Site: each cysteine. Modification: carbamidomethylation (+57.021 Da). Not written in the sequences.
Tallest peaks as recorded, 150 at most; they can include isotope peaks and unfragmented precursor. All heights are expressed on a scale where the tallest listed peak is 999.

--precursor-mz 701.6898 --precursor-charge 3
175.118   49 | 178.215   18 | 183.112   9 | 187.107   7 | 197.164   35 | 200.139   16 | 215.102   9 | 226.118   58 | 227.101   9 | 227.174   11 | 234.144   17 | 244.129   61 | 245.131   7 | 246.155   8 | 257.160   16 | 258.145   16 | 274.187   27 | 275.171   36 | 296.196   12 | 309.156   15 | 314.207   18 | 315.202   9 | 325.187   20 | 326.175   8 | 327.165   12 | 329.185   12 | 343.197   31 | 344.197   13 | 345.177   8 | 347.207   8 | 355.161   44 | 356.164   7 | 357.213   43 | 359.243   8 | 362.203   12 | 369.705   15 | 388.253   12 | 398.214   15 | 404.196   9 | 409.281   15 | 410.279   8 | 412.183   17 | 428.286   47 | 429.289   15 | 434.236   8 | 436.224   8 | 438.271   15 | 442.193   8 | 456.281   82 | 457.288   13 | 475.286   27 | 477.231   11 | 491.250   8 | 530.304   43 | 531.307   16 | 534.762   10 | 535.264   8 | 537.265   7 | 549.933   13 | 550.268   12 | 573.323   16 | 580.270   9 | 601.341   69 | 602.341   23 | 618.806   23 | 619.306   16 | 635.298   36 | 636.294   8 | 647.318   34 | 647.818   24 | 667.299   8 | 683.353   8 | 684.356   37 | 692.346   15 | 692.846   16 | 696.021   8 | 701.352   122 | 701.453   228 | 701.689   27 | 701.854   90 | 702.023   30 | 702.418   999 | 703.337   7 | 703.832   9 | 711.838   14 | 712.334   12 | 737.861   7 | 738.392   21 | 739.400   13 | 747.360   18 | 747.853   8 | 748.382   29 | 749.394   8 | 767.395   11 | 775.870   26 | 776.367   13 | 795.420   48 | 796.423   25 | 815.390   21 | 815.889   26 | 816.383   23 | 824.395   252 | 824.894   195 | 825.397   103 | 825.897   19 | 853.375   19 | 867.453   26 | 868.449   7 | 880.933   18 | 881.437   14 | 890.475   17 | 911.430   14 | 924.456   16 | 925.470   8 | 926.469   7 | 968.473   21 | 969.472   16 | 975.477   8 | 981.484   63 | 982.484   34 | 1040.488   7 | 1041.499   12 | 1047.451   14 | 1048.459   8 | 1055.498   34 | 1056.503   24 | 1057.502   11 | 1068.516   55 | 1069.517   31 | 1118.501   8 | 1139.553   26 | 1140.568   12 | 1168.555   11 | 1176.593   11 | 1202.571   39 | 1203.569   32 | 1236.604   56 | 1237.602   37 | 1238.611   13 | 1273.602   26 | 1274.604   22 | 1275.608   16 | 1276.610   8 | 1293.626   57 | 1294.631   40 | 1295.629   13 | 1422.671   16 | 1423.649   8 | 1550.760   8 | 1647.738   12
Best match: KDVLPGAEGPASGEGHAGNLAR (99%)
Precursor error: -1.4 ppm
Matched intensity: 47%
From protein: ATP-binding cassette sub-family A member 2 (ABCA2, Q9BZC7)
Protein positions: 1340-1361
Organism: Homo sapiens
Residues whose order the peaks leave open: K1-D2
Peaks accounted for: y1 +R (175.118) | y2 +A (246.155) | y3 +L (359.243) | y5 +GN (530.304) | y6 +A (601.341) | y7 +H (738.392) | y7 2+ (369.705) | y8 +G (795.420) | y8 2+ (398.214) | y9 +E (924.456) | y10 +G (981.484) | y10 2+ (491.250) | y11 +S (1068.516) | y11 2+ (534.762) | y12 +A (1139.553) | y13 +P (1236.604) | y13 2+ (618.806) | y14 +G (1293.626) | y14 2+ (647.318) | y15 +E (1422.671) | y15 2+ (711.838) | y16 2+ +A (747.360) | y17 2+ +G (775.870) | y18 2+ +P (824.395) | y19 2+ +L (880.933) | b2 +KD (244.129) | b3 +V (343.197) | b4 +L (456.281) | b9 (867.453) | b9 2+ (434.236) | b18 2+ (815.889) | y18-H2O 2+ (815.390) | b2-H2O (226.118) | b2-NH3 (227.101) | b3-H2O (325.187) | b4-H2O (438.271) | a3 (315.202) | a4 (428.286) | parent 3+ (701.689) | DV-CO internal (187.107) | DV internal (215.102) | PGAE internal (355.161) | PGAEG internal (412.183) | PASGE internal (442.193) | b2 iso1 (245.131) | b3 iso1 (344.197) | PGAE internal iso1 (356.164) | a4 iso1 (429.289) | b4 iso1 (457.288) | y5 iso1 (531.307) | y11 2+ iso1 (535.264) | y6 iso1 (602.341) | y13 2+ iso1 (619.306) | y14 2+ iso1 (647.818) | parent 3+ iso1 (702.023) | y15 2+ iso1 (712.334) | y7 iso1 (739.400) | y17 2+ iso1 (776.367) | y8 iso1 (796.423) | b18 2+ iso1 (816.383) | y18 2+ iso1 (824.894) | y18 2+ iso2 (825.397) | y18 2+ iso3 (825.897) | b9 iso1 (868.449) | y19 2+ iso1 (881.437) | y10 iso1 (982.484) | y11 iso1 (1069.517) | y13 iso1 (1237.602) | y13 iso2 (1238.611) | y14 iso1 (1294.631) | y14 iso2 (1295.629)

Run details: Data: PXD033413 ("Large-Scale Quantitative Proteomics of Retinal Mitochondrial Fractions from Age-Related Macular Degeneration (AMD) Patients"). The biological source of the sample is Homo sapiens. The sample: material: retinal pigment epithelium, organelle-enriched fraction; clinical group: early AMD (Minnesota Grading System stage 2). The peptides come from proteins digested with trypsin. MS instrument: Orbitrap Fusion Lumos.